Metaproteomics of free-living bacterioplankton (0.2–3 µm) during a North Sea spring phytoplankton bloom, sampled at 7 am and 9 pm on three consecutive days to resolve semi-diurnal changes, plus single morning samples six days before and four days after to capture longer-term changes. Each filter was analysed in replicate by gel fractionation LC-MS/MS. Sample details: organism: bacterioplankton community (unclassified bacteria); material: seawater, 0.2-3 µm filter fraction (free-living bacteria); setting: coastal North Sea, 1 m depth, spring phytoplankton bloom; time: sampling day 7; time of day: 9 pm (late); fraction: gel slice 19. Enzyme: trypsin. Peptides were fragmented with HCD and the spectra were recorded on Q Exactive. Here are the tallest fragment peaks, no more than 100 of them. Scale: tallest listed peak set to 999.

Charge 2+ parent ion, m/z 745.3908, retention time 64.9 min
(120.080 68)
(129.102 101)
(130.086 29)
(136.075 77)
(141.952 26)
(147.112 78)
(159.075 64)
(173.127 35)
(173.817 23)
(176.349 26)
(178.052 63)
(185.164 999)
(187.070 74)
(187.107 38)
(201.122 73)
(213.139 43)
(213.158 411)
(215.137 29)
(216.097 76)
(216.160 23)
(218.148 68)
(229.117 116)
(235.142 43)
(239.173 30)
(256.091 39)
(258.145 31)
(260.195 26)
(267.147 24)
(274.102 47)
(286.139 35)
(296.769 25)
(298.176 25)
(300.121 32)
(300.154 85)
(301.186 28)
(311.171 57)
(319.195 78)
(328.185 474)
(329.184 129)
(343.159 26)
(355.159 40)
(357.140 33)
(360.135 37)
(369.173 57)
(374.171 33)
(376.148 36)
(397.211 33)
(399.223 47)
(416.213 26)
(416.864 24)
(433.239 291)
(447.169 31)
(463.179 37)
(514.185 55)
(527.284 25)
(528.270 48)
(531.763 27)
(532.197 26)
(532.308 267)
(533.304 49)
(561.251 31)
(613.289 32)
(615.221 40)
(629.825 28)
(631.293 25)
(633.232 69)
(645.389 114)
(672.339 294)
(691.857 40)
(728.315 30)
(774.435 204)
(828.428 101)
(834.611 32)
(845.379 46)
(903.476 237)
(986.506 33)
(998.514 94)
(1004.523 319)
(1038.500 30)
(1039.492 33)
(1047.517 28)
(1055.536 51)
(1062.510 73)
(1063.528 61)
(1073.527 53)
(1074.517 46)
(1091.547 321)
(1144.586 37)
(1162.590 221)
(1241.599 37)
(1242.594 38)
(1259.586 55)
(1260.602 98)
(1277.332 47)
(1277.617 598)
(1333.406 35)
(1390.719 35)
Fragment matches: y1 +K = 147.112, y2 +A = 218.148, y3 +T = 319.195, y4 +N = 433.239, y5 +V = 532.308, y6 +I = 645.389, y7 +E = 774.435, y8 +Q[+0.9840] = 903.476, y9 +T = 1004.523, y10 +S = 1091.547, y11 +A = 1162.590, y12 +D = 1277.617, b2 +VL = 213.158, b3 +D = 328.185, b4 +A = 399.223, b8 = 845.379, y1-H2O = 129.102, y1-NH3 = 130.086, y2-NH3 = 201.122, y3-H2O = 301.186, y4-NH3 = 416.213, y9-H2O = 986.506, y10-NH3 = 1074.517, y11-H2O = 1144.586, y12-NH3 = 1260.602, a2 = 185.164, internal AS = 159.075, internal DA = 187.070, internal NT = 216.097, internal LD = 229.117, internal DAS-H2O = 256.091, internal DAS = 274.102, internal LDA = 300.154, internal STQ[+0.9840]E = 447.169
Peptide: VLDASTQ[+0.9840]EIVNTAK
Match confidence: 0.99
Other contenders: nothing close
Modifications: deamidation on Q7 | Formula: C63H108N16O25 | Matched intensity: 67% | Backbone bonds with an ion: 12 of 13 | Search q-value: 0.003 | Measured neutral mass: 1488.767 Da | Order not shown by the fragments: V1-L2